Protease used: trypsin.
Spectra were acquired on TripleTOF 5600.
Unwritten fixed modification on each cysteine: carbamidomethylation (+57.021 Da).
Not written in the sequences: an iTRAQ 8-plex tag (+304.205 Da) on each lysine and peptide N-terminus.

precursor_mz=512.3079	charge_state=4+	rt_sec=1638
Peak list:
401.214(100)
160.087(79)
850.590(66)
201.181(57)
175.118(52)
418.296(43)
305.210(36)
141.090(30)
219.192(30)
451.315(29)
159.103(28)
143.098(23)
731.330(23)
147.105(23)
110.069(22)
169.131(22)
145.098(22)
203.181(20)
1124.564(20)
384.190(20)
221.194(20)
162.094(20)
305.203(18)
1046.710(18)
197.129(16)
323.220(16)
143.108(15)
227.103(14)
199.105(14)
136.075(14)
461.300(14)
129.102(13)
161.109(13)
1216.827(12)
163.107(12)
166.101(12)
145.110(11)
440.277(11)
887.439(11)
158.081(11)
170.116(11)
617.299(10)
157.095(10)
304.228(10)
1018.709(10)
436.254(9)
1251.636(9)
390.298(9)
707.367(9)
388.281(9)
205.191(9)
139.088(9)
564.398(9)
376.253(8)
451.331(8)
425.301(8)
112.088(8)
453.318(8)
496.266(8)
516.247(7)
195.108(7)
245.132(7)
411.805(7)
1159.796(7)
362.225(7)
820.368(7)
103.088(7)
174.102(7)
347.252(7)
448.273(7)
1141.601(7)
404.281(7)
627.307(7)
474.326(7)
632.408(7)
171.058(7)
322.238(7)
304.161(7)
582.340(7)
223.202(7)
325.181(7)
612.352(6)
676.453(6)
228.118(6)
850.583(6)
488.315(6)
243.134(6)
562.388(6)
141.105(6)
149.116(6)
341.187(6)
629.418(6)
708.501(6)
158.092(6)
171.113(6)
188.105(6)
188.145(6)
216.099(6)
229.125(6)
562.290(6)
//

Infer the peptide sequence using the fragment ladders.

Precursor record: m/z 512.3079 | charge 4+ | neutral mass 2045.202 Da.

With water plus a proton (19.018) as the starting point, the y ladder from the C-terminus reads:
y1 175.118: +156.100 = R
y2 304.161: +129.043 = E
y3 401.214: +97.053 = P
y4 516.247: +115.033 = D
y5 617.299: +101.052 = T
y6 731.330: +114.031 = N
y? 887.439: +156.109 = possibly R, or G + V (order not shown)
Step from the last y ion to MH+: 1158.77 = a stretch that the mass alone does not identify

We read the b series from the N-terminus, starting from a proton (1.007):
b1 418.296: +417.289 = L/I with the terminal +304.21
b2 850.590: +432.294 = K(+304.21)
b4 1046.710: +196.120 = possibly P + V (order not shown)
b5 1159.796: +113.086 = L/I
b6 1216.827: +57.031 = G

Across the two ladders, b 1216.827 to the complement of y 731.330: 99.06 = V

That gives LK<gap 196.120>LGVNTDPER; these steps do not settle the rest. L is written for L/I.

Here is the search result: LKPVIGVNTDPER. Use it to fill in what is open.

196.120 = PV (calculated 196.121)
Peptide mass: 2045.209 Da (calculated).

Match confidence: 99%
Peak assignments:
y1-17 158.092
y1 175.118
y2 304.161
whole tag 305.210
y3-17 384.190
a1 390.298
y3 401.214
b1 418.296
b3^2 474.326
y4 516.247
y5 617.299
y6 731.330
b2 850.590
y8 887.439
b4 1046.710
b5 1159.796
b6 1216.827